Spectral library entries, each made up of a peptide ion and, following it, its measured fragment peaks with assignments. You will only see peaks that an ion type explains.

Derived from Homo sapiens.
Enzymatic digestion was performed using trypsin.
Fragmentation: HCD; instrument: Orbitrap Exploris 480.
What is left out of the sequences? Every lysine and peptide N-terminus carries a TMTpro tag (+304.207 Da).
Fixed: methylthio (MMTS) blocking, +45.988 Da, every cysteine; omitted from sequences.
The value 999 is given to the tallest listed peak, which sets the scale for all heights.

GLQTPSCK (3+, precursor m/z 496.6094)
m/z: 157.10 | I: 277 [int(PS-28)]
m/z: 167.08 | I: 307 [int(PS-18)]
m/z: 185.09 | I: 230 [int(PS)]
m/z: 199.11 | I: 63 [int(TP)]
m/z: 305.21 | I: 408 [tag ion]
m/z: 362.24 | I: 938 [b1]
m/z: 392.71 | I: 68 [y4^2]
m/z: 447.33 | I: 378 [a2]
m/z: 451.32 | I: 573 [y1]
m/z: 475.32 | I: 999 [b2]
m/z: 575.38 | I: 159 [a3]
m/z: 600.32 | I: 348 [y2]
m/z: 603.38 | I: 836 [b3]
m/z: 669.34 | I: 66 [y3-18]
m/z: 676.43 | I: 75 [a4]
m/z: 686.42 | I: 79 [b4-18]
m/z: 687.35 | I: 558 [y3]
m/z: 687.40 | I: 44 [b4-17]
m/z: 704.43 | I: 129 [b4]
m/z: 784.40 | I: 240 [y4]
Probability correct: 0.99